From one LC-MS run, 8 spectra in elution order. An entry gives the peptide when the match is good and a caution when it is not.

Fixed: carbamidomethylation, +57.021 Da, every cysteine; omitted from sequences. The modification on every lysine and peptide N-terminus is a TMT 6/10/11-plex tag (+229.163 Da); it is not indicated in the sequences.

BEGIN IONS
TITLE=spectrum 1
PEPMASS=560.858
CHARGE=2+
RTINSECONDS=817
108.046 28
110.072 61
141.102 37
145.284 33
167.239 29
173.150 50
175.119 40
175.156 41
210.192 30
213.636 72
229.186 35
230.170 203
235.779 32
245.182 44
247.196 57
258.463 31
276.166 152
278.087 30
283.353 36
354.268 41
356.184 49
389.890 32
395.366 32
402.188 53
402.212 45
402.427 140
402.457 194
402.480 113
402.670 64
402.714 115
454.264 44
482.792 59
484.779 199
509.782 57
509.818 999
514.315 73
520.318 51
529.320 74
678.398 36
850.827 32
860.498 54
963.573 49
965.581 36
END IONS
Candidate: unassigned

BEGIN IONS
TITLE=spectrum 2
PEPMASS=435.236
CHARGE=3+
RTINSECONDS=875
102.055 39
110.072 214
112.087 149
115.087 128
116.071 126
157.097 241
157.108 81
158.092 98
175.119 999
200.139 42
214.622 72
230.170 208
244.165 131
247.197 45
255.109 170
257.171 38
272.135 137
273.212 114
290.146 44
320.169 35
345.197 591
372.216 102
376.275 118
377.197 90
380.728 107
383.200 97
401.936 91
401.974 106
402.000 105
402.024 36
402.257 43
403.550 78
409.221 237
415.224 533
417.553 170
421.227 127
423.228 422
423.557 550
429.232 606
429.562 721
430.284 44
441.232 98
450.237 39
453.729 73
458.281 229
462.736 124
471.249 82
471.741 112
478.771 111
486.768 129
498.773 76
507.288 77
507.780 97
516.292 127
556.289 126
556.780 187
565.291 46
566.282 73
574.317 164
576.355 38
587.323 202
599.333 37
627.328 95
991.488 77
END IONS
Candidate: DLERDRDR, 0.80; something unlisted, 0.20
Ion assignments: 102.055 immonium E, 112.087 immonium R-NH3, 157.108 y(1)-H2O, 158.092 y(1)-NH3, 175.119 y(1), 214.622 y(3)-H2O++, 230.170 intact tag, 272.135 y(2)-H2O, 290.146 y(2), 345.197 b(1), 372.216 b(4)++, 429.232 prec-H2O+++, 429.562 prec-NH3+++, 430.284 a(2), 458.281 b(2), 471.249 y(7)-H2O++, 471.741 y(7)-NH3++, 498.773 b(6)-H2O++, 507.780 b(6)++, 556.289 b(7)-H2O++, 556.780 b(7)-NH3++, 565.291 b(7)++, 587.323 b(3)

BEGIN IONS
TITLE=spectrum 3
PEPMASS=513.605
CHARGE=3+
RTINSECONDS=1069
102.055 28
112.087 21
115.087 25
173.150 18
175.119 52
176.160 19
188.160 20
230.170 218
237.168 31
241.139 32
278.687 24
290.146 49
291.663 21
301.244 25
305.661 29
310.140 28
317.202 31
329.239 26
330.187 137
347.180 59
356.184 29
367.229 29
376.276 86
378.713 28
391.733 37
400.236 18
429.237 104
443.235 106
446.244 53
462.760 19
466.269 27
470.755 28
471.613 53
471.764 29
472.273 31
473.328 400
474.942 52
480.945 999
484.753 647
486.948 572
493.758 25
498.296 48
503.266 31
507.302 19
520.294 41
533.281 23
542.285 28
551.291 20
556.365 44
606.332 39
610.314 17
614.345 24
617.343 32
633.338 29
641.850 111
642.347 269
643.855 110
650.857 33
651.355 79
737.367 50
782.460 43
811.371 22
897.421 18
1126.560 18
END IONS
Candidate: unassigned

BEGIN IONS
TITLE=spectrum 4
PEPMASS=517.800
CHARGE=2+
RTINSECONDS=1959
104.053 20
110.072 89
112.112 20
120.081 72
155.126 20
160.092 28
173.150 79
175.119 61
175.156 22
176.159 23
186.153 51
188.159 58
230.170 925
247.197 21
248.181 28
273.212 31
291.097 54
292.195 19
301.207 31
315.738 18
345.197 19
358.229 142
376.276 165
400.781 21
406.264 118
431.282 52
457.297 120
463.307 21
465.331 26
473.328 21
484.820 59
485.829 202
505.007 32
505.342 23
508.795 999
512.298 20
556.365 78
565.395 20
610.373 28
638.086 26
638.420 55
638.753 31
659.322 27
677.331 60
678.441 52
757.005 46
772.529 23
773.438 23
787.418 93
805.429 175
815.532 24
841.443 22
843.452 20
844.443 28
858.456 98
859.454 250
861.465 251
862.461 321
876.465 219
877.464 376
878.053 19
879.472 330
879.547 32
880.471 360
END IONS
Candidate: no confident match

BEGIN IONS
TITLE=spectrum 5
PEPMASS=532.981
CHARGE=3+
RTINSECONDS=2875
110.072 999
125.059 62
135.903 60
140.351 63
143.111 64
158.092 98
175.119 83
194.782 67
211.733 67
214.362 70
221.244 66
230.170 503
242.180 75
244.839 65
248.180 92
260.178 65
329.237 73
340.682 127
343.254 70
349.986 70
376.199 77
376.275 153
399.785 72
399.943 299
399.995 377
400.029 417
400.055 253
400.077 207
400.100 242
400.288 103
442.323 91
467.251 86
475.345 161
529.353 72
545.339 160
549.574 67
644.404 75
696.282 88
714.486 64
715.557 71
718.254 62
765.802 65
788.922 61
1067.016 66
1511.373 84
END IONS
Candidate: unknown

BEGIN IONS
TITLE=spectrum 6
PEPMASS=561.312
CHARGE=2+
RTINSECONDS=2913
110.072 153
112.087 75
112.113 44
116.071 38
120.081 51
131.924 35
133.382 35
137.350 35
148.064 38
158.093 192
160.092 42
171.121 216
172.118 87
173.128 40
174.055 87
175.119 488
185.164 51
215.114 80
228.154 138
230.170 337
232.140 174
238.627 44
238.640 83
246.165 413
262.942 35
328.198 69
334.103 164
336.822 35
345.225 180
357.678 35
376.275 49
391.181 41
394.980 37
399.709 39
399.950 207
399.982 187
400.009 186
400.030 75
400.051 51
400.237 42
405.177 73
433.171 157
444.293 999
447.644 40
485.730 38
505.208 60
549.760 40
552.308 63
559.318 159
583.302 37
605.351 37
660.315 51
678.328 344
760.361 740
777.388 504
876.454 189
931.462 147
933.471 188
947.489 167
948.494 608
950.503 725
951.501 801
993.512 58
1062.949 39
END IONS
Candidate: no peptide assigned

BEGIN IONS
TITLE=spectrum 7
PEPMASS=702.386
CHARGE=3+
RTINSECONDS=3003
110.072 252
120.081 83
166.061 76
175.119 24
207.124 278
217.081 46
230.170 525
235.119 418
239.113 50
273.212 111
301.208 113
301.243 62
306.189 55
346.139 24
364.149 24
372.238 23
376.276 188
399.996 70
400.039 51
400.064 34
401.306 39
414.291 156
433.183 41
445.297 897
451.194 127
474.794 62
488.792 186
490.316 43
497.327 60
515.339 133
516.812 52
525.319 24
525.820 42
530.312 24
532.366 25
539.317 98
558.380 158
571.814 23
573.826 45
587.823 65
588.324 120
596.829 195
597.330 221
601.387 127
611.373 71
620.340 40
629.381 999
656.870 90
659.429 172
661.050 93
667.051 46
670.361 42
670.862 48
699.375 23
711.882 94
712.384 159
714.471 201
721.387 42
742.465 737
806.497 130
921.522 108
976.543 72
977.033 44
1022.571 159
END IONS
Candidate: no reliable match

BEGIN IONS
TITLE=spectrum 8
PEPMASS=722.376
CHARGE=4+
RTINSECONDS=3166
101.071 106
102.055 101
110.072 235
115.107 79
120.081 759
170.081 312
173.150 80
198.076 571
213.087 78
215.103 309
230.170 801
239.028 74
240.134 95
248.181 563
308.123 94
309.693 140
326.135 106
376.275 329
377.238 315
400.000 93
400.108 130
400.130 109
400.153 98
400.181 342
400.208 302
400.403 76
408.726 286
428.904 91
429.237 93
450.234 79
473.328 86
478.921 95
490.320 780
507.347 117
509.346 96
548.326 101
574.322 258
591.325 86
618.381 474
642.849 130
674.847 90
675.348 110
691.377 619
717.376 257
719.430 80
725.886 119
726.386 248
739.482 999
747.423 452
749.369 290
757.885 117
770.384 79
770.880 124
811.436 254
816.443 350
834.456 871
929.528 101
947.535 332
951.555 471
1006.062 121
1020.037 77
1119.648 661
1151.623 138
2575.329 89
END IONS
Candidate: unknown

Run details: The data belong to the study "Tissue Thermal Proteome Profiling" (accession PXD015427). The analysed material came from Rattus norvegicus. The protease used was trypsin. Note that the data were acquired on Q Exactive with HCD fragmentation.